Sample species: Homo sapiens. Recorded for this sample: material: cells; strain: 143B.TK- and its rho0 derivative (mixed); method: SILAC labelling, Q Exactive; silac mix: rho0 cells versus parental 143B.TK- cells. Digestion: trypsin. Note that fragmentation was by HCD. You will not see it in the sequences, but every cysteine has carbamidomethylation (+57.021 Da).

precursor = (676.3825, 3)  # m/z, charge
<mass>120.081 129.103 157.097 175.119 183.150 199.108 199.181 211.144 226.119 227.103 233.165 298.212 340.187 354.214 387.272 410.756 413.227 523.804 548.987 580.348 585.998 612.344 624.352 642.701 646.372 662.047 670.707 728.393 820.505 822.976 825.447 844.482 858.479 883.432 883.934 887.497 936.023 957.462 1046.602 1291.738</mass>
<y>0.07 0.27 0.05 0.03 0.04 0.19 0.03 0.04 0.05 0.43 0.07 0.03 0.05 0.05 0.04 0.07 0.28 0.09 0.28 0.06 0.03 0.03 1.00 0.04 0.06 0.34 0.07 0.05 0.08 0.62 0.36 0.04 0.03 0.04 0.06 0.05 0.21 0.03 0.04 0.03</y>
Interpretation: [Carbamyl]-IPEPQKPQLKPPEDIVR
Assignment confidence: 99%
Could also be: none found
Chemical formula: C91H151N25O27 | Mass error: +2.2 ppm | Backbone bonds with an ion: 8 of 16 | Protein match: Tight junction protein 1 (TJP1, Q07157) | Position in protein: 1326-1342 | Protein's organism: Homo sapiens | Neutral mass: 2026.126 Da
Fragment annotation:
  129.103 a1
  157.097 b1
  175.119 y1
  354.214 int. PQK
  387.272 y3
  413.227 y7 2+
  548.987 y14 3+
  624.352 y16 3+
  646.372 y11 2+
  670.707 precursor-NH3 3+
  728.393 y6
  822.976 y14 2+
  825.447 y7
  887.497 y15 2+
  936.023 y16 2+
  1291.738 y11